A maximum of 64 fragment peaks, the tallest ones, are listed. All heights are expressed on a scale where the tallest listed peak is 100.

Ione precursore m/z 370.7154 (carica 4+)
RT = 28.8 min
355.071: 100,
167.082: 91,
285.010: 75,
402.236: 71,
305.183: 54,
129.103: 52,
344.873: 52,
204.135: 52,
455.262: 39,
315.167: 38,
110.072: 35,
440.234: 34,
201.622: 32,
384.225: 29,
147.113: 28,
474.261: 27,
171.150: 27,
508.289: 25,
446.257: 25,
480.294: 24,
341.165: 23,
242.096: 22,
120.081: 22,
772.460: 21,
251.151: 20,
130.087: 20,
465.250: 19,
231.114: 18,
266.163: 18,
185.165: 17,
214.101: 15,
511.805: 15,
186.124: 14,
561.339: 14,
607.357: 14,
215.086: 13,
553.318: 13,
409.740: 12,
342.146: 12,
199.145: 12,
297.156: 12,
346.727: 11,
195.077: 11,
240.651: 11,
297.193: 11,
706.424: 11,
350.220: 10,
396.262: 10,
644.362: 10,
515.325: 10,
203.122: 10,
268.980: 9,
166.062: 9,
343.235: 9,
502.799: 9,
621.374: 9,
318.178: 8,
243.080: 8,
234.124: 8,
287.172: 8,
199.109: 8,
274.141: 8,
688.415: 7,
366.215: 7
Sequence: QMVVIHKEIPTGK
Certainty: 99%
PTMs: none | Elemental formula: C66H114N18O18S | Theoretical neutral mass: 1478.8279 Da | Precursor error: +3.1 ppm | Source protein: Zinc finger protein 232 (ZNF232, Q9UNY5) | Precursor neutral mass: 1478.832 Da | Stretches of unproven order: Q1-V3
Fragment matches: {"402.24": "y4", "305.18": "y3", "129.10": "y1-H2O", "204.14": "y2", "455.26": "y8++", "110.07": "Imm-H", "440.23": "b4-H2O", "201.62": "y4++", "384.23": "y4-H2O", "147.11": "y1", "474.26": "b8-H2O++", "171.15": "int(VV-CO)", "508.29": "int(IHKE)", "446.26": "y8-H2O++", "341.17": "b3-H2O", "242.10": "b2-H2O", "772.46": "y7", "251.15": "int(IH)", "130.09": "y1-NH3", "266.16": "int(HK)", "511.81": "y9++", "186.12": "y2-H2O", "561.34": "y10++", "553.32": "b5-H2O", "409.74": "b7-H2O++", "342.15": "b3-NH3", "199.15": "int(VV)", "350.22": "int(VIH)", "644.36": "y6", "515.33": "y5", "502.80": "y9-H2O++", "243.08": "b2-NH3", "287.17": "y3-H2O", "199.11": "int(PT)", "366.22": "precursor-H2O++++"}

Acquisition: The analysed material came from Homo sapiens. Digest: trypsin. The fragments were produced by HCD.